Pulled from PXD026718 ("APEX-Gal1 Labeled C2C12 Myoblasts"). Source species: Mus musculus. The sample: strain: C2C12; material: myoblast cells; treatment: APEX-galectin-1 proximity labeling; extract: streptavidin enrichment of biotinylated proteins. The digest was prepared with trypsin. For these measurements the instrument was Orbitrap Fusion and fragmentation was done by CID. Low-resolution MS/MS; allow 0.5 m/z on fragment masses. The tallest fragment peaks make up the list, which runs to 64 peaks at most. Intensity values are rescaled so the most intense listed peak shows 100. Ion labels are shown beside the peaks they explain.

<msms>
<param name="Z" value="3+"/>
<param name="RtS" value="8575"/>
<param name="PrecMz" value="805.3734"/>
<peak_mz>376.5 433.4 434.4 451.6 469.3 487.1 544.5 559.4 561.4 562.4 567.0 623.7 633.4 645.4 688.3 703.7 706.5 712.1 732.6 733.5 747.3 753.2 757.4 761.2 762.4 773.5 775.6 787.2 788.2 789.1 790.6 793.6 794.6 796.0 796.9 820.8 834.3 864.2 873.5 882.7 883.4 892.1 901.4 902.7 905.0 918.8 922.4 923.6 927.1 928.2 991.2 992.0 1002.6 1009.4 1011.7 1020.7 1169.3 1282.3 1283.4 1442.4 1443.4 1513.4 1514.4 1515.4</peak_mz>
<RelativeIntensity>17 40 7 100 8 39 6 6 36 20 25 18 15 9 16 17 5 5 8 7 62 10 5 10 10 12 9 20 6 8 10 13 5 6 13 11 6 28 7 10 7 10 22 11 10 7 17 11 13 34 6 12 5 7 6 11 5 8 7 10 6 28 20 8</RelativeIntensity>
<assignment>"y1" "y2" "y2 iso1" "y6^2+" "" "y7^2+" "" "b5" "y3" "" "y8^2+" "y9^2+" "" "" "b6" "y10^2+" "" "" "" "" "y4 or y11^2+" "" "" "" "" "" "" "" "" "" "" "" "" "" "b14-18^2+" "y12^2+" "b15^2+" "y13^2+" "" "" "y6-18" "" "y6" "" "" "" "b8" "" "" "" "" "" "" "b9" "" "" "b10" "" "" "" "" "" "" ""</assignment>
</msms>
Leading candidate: EAPNFESFSC[+57.0215]LC[+57.0215]APGWQGK[+229.1629]
Probability: 99%
Chemical formula: C104[13C]4H157N26[15N]O32S2 | Calculated monoisotopic mass: 2413.1034 Da | Matched intensity: 53% | Species: Mus musculus